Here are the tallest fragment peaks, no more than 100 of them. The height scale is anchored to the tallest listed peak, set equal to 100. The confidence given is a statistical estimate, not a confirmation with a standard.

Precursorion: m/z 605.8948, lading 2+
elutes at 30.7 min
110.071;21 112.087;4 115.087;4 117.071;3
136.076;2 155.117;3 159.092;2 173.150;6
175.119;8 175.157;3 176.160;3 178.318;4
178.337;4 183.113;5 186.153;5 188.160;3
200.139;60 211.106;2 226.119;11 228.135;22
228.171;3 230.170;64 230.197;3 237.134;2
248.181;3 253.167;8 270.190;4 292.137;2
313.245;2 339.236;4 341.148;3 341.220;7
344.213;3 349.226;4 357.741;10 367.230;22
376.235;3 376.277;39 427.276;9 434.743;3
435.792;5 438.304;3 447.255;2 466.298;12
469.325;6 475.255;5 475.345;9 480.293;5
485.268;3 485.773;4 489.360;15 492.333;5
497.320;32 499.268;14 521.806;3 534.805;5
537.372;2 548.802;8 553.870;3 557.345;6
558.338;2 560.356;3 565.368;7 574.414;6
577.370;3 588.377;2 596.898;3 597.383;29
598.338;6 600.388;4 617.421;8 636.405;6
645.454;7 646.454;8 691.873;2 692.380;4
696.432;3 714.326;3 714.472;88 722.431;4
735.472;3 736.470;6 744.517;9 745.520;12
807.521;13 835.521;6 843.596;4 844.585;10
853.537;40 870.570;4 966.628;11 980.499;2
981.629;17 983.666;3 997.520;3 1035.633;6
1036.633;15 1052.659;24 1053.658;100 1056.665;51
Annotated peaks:
376.277  y1
489.360  y2
617.421  y3
714.472  y4
357.741  y4(2+)
870.570  y5
435.792  y5(2+)
983.666  y6
492.333  y6(2+)
228.135  b2
341.220  b3
497.320  b4
722.431  b6
835.521  b7
600.388  y3-NH3
349.226  y4-NH3(2+)
853.537  y5-NH3
427.276  y5-NH3(2+)
966.628  y6-NH3
211.106  b2-NH3
480.293  b4-NH3
200.139  a2
469.325  a4
807.521  a7
596.898  prec-H2O(2+)
597.383  prec-NH3(2+)
112.087  R-NH3 immonium
230.170  whole tag
Call: NIIRPQLK(tmt)
Confidence in the match: 0.98
Modified residues: a TMT 6/10/11-plex tag on K8
Share of listed intensity explained: 47%
Backbone bonds with an ion: 6 of 7
Species: Homo sapiens
Residues whose order the peaks leave open: N1-I2

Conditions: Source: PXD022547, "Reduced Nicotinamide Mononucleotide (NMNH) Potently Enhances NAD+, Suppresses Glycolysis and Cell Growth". This one is from Homo sapiens. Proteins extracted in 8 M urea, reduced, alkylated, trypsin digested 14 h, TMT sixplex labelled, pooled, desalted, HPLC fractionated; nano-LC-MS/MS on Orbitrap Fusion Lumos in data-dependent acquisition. The peptides come from proteins digested with trypsin. Spectra were acquired by HCD fragmentation; the instrument was Orbitrap Fusion Lumos.